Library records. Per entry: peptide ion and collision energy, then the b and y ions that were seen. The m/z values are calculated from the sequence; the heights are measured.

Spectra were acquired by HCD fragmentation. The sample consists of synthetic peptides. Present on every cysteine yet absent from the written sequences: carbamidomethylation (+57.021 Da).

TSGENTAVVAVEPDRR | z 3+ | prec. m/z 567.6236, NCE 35
166.114 10 y(2)^2+
175.119 25 y(1)
189.087 23 b(2)
246.108 4 b(3)
272.154 8 y(4)^2+
331.220 40 y(2)
336.675 1 y(5)^2+
375.151 2 b(4)
386.209 8 y(6)^2+
421.728 9 y(7)^2+
471.262 22 y(8)^2+
489.194 1 b(5)
520.796 25 y(9)^2+
543.300 15 y(4)
556.315 37 y(10)^2+
606.838 30 y(11)^2+
663.860 51 y(12)^2+
672.342 4 y(5)
728.381 19 y(13)^2+
756.892 100 y(14)^2+
771.411 5 y(6)
800.408 36 y(15)^2+
842.448 8 y(7)
941.516 6 y(8)
1040.585 3 y(9)
1111.622 2 y(10)

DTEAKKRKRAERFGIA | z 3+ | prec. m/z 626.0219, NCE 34
217.082 54 b(2)
346.124 22 b(3)
524.307 35 y(9)^2+
557.328 37 b(9)^2+
730.452 16 y(12)^2+
763.410 30 y(7)
765.971 35 y(13)^2+
829.453 100 b(7)
830.492 20 y(14)^2+

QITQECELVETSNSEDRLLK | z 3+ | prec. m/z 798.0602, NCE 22
147.113 8 y(1)
242.150 29 b(2)
343.198 11 b(3)
581.807 8 y(10)^2+
646.328 20 y(11)^2+
816.926 8 y(14)^2+
896.941 54 y(15)^2+
961.462 78 y(16)^2+
1025.491 38 y(17)^2+
1076.015 100 y(18)^2+

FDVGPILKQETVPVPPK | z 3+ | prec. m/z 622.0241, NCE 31
147.113 4 y(1)
244.166 10 y(2)
263.103 41 b(2)
269.173 7 y(5)^2+
341.218 100 y(3)
362.171 4 b(3)
419.193 4 b(4)
440.287 1 y(4)
537.340 21 y(5)
561.830 3 y(10)^2+
614.832 1 b(11)^2+
618.372 4 y(11)^2+
629.329 2 b(6)
636.408 3 y(6)
723.440 20 y(13)^2+
737.456 6 y(7)
742.413 2 b(7)
751.951 38 y(14)^2+
801.485 29 y(15)^2+
858.998 16 y(16)^2+
866.498 5 y(8)
870.508 1 b(8)
994.557 8 y(9)
1122.652 6 y(10)
1127.609 1 b(10)
1228.657 1 b(11)
1235.736 3 y(11)
1327.726 1 b(12)

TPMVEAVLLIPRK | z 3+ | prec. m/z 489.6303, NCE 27
147.113 1 y(1)
199.108 14 b(2)
200.637 3 y(3)^2+
257.179 7 y(4)^2+
303.214 1 y(2)
313.721 7 y(5)^2+
330.148 3 b(3)
370.263 18 y(6)^2+
400.267 100 y(3)
419.797 3 y(7)^2+
429.217 5 b(4)
455.316 3 y(8)^2+
513.351 58 y(4)
519.837 17 y(9)^2+
558.259 6 b(5)
569.371 28 y(10)^2+
626.435 79 y(5)
629.296 33 b(6)
634.892 53 y(11)^2+
660.889 1 b(12)^2+
683.418 26 y(12)^2+
728.365 42 b(7)
739.519 37 y(6)
838.587 6 y(7)
841.449 26 b(8)
909.624 5 y(8)
954.533 6 b(9)
1038.667 4 y(9)
1137.735 1 y(10)

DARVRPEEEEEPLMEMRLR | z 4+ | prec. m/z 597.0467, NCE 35
175.119 82 y(1)
187.071 11 b(2)
288.176 84 y(4)^2+
288.203 7 y(2)
299.675 15 b(5)^2+
343.172 5 b(3)
349.193 7 y(8)^3+
412.722 8 b(7)^2+
418.217 6 y(6)^2+
474.760 5 y(7)^2+
477.244 9 b(8)^2+
478.236 4 y(11)^3+
523.286 87 y(8)^2+
541.765 13 b(9)^2+
575.345 8 y(4)
587.807 23 y(9)^2+
598.342 5 b(5)
606.286 39 b(10)^2+
648.649 9 y(15)^3+
652.328 21 y(10)^2+
670.807 100 b(11)^2+
681.671 20 y(16)^3+
699.995 17 b(17)^3+
716.850 15 y(11)^2+
719.334 11 b(12)^2+
775.876 23 b(13)^2+
781.371 12 y(12)^2+
835.428 7 y(6)
894.419 9 y(14)^2+
905.917 14 b(15)^2+

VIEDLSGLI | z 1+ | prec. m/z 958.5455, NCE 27
213.160 27 b(2)
245.186 10 y(2)
342.202 14 b(3)
457.229 88 b(4)
570.313 37 b(5)
657.345 21 b(6)
714.367 100 b(7)
746.393 13 y(7)
827.451 56 b(8)

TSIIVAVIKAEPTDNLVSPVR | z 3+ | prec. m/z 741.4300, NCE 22
175.119 12 y(1)
302.171 11 b(3)
371.240 9 y(3)
415.255 13 b(4)
458.272 33 y(4)
514.324 19 b(5)
549.301 38 y(10)^2+
557.341 44 y(5)
585.361 15 b(6)
713.388 38 y(13)^2+
769.930 30 y(14)^2+
819.465 29 y(15)^2+
854.983 100 y(16)^2+
904.517 80 y(17)^2+
961.060 15 y(18)^2+

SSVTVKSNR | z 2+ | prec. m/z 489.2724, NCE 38
175.071 10 b(2)
175.119 100 y(1)
252.648 3 y(4)^2+
289.162 5 y(2)
352.706 6 y(6)^2+
375.187 4 b(4)
376.194 15 y(3)
402.240 4 y(7)^2+
504.289 30 y(4)
603.357 22 y(5)
704.405 41 y(6)
803.473 6 y(7)

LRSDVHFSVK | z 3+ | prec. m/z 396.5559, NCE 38
147.113 20 y(1)
236.629 1 b(4)^2+
246.181 6 y(2)
270.192 5 b(2)
309.174 4 y(5)^2+
333.213 7 y(3)
354.693 22 b(6)^2+
357.224 3 b(3)
358.708 1 y(6)^2+
428.227 2 b(7)^2+
471.743 3 b(8)^2+
472.251 100 b(4)
480.282 6 y(4)
571.320 51 b(5)
617.341 2 y(5)
708.379 16 b(6)

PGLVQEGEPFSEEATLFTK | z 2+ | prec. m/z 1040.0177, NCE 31
147.113 13 y(1)
155.081 43 b(2)
248.160 28 y(2)
268.166 100 b(3)
367.234 55 b(4)
395.229 36 y(3)
495.293 29 b(5)
508.313 19 y(4)
609.361 17 y(5)
624.335 31 b(6)
635.322 5 y(11)^2+
680.398 12 y(6)
809.440 12 y(7)
810.399 64 b(8)
907.452 3 b(9)
938.483 6 y(8)
1025.515 10 y(9)
1054.520 9 b(10)
1141.552 3 b(11)
1172.583 5 y(10)
1269.636 79 y(11)
1398.679 7 y(12)
1455.700 32 y(13)
1470.675 4 b(14)
1584.743 19 y(14)
1712.801 11 y(15)

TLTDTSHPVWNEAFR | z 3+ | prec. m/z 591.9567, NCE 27
175.119 1 y(1)
215.139 15 b(2)
316.187 1 b(3)
322.187 1 y(2)
393.224 1 y(3)
411.698 1 y(6)^2+
509.759 5 y(8)^2+
522.267 1 y(4)
569.780 1 b(10)^2+
578.288 3 y(9)^2+
619.293 1 b(6)
621.804 2 y(10)^2+
636.310 2 y(5)
672.328 7 y(11)^2+
729.842 11 y(12)^2+
756.352 1 b(7)
780.365 100 y(13)^2+
822.389 5 y(6)
836.908 4 y(14)^2+
921.458 1 y(7)
952.473 1 b(9)
1018.510 16 y(8)
1155.569 1 y(9)

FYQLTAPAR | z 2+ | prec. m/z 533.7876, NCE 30
175.119 7 y(1)
258.150 3 y(5)^2+
311.139 23 b(2)
343.209 31 y(3)
378.722 3 y(7)^2+
414.246 29 y(4)
439.198 25 b(3)
460.253 5 y(8)^2+
515.294 94 y(5)
552.282 3 b(4)
628.378 86 y(6)
724.366 2 b(6)
756.436 100 y(7)
892.456 5 b(8)
919.500 11 y(8)

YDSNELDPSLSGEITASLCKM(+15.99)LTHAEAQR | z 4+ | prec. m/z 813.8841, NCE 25
175.119 13 y(1)
279.098 21 b(2)
609.215 16 b(5)
615.982 6 y(16)^3+
707.014 7 y(19)^3+
711.353 6 y(6)
744.709 7 y(20)^3+
773.719 5 y(21)^3+
780.885 9 y(13)^2+
806.070 100 y(22)^3+
812.401 7 y(7)
816.403 23 y(14)^2+
837.326 10 b(7)
844.412 37 y(23)^3+
866.927 21 y(15)^2+
882.107 7 y(24)^3+
923.469 18 y(16)^2+
925.485 11 y(8)
987.990 7 y(17)^2+
1016.501 24 y(18)^2+
1060.017 38 y(19)^2+
1116.559 13 y(20)^2+
1160.075 6 y(21)^2+
1208.602 16 y(22)^2+
1266.115 7 y(23)^2+